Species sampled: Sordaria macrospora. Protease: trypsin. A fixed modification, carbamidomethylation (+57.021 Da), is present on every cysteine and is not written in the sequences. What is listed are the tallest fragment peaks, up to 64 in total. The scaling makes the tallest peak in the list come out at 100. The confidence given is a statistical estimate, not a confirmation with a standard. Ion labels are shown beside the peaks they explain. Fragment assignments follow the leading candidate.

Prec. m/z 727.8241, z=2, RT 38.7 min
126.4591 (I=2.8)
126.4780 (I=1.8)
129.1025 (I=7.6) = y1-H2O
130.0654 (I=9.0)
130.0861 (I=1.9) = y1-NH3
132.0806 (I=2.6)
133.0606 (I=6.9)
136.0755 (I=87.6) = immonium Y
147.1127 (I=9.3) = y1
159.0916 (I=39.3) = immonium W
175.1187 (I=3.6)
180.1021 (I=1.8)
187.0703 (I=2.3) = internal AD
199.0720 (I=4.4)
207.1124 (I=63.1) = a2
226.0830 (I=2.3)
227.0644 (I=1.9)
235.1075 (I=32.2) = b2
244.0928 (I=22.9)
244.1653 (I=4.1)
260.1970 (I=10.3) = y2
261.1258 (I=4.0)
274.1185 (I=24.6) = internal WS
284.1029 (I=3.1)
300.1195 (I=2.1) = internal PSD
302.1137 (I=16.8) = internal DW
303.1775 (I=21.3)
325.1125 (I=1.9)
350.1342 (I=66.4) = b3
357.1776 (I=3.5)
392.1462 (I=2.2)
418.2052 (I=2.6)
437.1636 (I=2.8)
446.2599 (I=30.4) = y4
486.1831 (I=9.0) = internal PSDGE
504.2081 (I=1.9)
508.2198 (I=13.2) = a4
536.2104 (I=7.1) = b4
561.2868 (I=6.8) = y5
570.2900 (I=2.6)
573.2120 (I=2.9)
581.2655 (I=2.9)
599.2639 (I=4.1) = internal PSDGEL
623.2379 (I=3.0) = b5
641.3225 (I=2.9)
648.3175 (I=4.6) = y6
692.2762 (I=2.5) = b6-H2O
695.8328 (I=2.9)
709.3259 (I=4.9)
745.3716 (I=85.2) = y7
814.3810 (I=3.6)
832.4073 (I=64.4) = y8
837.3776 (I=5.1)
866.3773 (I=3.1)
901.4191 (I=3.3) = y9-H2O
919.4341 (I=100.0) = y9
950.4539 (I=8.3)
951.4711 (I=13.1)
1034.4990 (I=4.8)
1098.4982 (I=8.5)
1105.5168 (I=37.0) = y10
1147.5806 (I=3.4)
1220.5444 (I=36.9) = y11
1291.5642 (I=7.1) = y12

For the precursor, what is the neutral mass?
1453.634 Da, found by subtracting 1.00728 from the m/z and multiplying the difference by 2.

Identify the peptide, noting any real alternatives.
YADWSSPSDGELK [near certain]

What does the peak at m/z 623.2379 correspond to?
mz=623.2379; ion=b5; description=the first 5 residues (YADWS), charge 1+

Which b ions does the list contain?
b2, b3, b4 and b5.

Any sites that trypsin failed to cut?
Missed sites: 0.

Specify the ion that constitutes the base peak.
The identity of the m/z 919.4341 peak is y9: the last 9 residues (SSPSDGELK), charge 1+.